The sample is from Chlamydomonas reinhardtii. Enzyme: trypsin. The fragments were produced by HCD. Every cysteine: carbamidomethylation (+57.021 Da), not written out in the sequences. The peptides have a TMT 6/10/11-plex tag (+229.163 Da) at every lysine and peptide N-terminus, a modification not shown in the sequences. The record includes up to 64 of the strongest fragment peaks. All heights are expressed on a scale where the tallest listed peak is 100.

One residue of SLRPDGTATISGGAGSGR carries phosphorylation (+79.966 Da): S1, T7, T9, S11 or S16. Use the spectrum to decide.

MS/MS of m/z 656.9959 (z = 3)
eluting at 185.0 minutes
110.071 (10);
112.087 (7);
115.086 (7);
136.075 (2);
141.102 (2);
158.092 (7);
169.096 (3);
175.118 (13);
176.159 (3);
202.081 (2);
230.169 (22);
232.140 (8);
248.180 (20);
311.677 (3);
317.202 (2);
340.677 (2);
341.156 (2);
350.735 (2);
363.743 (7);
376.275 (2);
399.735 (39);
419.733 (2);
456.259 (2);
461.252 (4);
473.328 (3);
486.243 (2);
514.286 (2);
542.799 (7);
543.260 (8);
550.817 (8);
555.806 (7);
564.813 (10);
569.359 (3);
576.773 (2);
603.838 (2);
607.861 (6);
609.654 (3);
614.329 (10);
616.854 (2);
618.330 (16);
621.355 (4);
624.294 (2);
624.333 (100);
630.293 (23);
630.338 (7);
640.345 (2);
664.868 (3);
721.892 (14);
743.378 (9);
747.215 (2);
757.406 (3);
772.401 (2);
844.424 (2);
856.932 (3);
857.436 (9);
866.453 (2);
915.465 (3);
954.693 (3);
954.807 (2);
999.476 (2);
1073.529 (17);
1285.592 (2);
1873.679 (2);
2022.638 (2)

S16, not S11, is consistent with b11^2 at 664.868, b13^2 at 721.892 and b14^2 at 757.406. The modification must be on S16, not on T9, to fit b9^2 at 564.813, b10^2 at 621.355 and b13^2 at 721.892. When tested against b9^2 at 564.813, b10^2 at 621.355 and b13^2 at 721.892, the placement at S16 holds and the placement at T7 does not. Assigned site S16: SLRPDGTATISGGAGS(ph)GR.

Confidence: 99%
Ion assignments: 112.087 -> Imm-R-NH3; 158.092 -> y1-NH3; 175.118 -> y1; 202.081 -> SGG internal; 230.169 -> whole tag; 232.140 -> y2; 317.202 -> b1; 399.735 -> b5^2; 419.733 -> b6-NH3^2; 486.243 -> y6-H3PO4; 514.286 -> b8^2; 543.260 -> y7-H3PO4; 555.806 -> b9-H2O^2; 564.813 -> b9^2; 569.359 -> b3-NH3; 621.355 -> b10^2; 624.333 -> precursor-H3PO4^3; 630.293 -> y8-H3PO4; 664.868 -> b11^2; 721.892 -> b13^2; 743.378 -> y9-H3PO4; 757.406 -> b14^2; 844.424 -> y10-H3PO4; 915.465 -> y11-H3PO4; 1073.529 -> y13-H3PO4